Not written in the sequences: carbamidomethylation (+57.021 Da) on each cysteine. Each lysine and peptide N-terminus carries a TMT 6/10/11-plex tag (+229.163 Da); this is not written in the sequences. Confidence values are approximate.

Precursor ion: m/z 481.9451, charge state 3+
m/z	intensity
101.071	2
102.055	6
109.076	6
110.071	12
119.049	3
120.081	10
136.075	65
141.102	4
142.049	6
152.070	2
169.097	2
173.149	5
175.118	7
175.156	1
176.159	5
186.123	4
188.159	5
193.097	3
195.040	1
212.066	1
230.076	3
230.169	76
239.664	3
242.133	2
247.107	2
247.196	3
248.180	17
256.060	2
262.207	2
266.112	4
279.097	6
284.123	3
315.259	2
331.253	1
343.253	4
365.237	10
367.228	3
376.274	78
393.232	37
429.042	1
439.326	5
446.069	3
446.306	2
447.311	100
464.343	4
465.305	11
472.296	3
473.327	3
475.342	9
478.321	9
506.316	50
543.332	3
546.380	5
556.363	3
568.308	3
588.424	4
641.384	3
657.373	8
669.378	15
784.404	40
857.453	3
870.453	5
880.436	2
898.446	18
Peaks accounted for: 376.274: y1 +K | 447.311: y2 +A | 546.380: y3 +V | 393.232: b1 +Y | 506.316: b2 +I | 669.378: b3 +Y | 784.404: b4 +D | 898.446: b5 +N | 880.436: b5-H2O | 365.237: a1 | 478.321: a2 | 641.384: a3 | 870.453: a5 | 230.076: internal DN | 279.097: internal YD | 136.075: Y immonium | 230.169: intact tag
Interpretation: YIYDNVAK (99%)
Mods: only the fixed ones
Elemental formula: C62[13C]8H108N12[15N]2O18
Calculated monoisotopic mass: 1442.8175 Da
Intensity explained: 72%
Bonds covered: 7 of 7
Taxon: Mus musculus
Measured neutral mass: 1442.813 Da

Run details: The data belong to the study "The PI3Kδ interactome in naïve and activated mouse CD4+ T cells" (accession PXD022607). This sample is of Mus musculus origin. Experimental condition: material: CD4+ T cell blasts; extract: streptavidin affinity purification; mixed: p110δ-AviTag vs control pull-down, unstimulated vs TCR-stimulated. Digest: trypsin. Setup: Q Exactive Plus, HCD.